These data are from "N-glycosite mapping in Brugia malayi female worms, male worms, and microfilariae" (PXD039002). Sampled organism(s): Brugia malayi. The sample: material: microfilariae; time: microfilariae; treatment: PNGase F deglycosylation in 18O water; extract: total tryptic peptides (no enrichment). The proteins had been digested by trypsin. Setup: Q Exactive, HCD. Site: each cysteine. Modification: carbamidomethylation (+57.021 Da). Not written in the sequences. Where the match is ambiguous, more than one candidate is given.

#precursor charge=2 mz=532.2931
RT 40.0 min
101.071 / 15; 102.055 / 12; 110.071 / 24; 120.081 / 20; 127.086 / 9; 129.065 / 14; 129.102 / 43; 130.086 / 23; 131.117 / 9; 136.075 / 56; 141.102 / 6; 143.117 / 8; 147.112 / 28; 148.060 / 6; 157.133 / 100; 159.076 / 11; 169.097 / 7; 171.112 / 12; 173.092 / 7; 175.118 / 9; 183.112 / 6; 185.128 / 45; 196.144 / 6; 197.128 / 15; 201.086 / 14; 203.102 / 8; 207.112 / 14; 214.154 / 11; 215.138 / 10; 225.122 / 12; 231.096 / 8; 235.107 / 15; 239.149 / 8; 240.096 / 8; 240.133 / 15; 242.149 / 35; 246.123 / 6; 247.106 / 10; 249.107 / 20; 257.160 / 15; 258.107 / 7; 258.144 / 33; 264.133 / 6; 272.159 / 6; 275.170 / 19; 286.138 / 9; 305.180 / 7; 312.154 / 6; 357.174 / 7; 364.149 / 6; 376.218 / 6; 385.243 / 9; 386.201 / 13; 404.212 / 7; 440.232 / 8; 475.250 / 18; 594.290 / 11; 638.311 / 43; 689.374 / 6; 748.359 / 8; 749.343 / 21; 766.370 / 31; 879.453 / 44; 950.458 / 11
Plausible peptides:
  AIIQYAEQK (confidence 99%)
Molecular formula: C48H78N12O15 | Theoretical neutral mass: 1062.5710 Da | Precursor mass error: +0.6 ppm | Intensity explained: 67% | Cleavages seen: 7 of 8 | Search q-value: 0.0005 | Observed mass: 1062.572 Da | Residues the ladder does not order: A1-I2
Fragment annotation: 147.11 y1, 275.17 y2, 404.21 y3, 475.25 y4, 638.31 y5, 766.37 y6, 879.45 y7, 440.23 y7++, 185.13 b2, 129.10 y1-H2O, 130.09 y1-NH3, 257.16 y2-H2O, 258.14 y2-NH3, 386.20 y3-H2O, 748.36 y6-H2O, 749.34 y6-NH3, 157.13 a2, 173.09 internal AE-CO, 201.09 internal AE, 207.11 internal YA-CO, 214.15 internal IQ-CO, 235.11 internal YA, 240.10 internal EQ-H2O, 242.15 internal IQ, 258.11 internal EQ, 364.15 internal YAE, 101.07 imm Q, 102.06 imm E, 136.08 imm Y